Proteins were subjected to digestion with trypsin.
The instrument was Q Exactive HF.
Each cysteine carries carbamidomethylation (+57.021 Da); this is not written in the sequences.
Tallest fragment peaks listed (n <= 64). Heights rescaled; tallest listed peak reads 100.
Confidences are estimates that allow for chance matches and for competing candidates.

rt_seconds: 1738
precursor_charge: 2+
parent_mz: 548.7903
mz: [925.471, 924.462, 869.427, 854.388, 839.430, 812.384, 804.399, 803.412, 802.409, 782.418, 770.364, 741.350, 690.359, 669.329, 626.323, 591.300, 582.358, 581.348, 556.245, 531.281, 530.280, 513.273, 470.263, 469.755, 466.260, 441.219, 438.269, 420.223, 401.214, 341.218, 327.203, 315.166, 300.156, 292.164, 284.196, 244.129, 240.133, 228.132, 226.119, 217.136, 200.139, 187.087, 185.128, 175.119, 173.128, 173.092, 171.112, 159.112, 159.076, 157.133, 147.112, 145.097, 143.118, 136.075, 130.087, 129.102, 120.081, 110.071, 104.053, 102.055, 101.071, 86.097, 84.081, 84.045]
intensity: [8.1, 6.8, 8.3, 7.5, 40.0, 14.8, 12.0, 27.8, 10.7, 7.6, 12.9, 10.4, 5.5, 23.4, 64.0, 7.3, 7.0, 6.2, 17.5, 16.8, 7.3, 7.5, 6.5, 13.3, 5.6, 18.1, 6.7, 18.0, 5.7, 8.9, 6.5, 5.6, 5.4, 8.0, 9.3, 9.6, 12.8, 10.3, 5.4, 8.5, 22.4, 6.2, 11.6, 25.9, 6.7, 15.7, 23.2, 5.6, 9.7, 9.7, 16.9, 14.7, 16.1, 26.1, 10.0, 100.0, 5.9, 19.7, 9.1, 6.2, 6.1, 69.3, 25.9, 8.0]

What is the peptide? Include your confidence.
ASVGLLDHER
Match probability: 99%

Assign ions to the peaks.
  84.05 Imm-E-H2O
  86.10 Imm-L/I
  102.06 Imm-E
  110.07 Imm-H
  159.08 b2
  175.12 y1
  226.12 internal-SVG-H2O
  240.13 b3-H2O
  244.13 internal-SVG
  284.20 internal-GLL
  315.17 b4
  420.22 y7++
  441.22 y3
  469.76 y8++
  513.27 y9++
  556.25 y4
  669.33 y5
  782.42 y6
  839.43 y7

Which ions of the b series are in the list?
b2 and b4.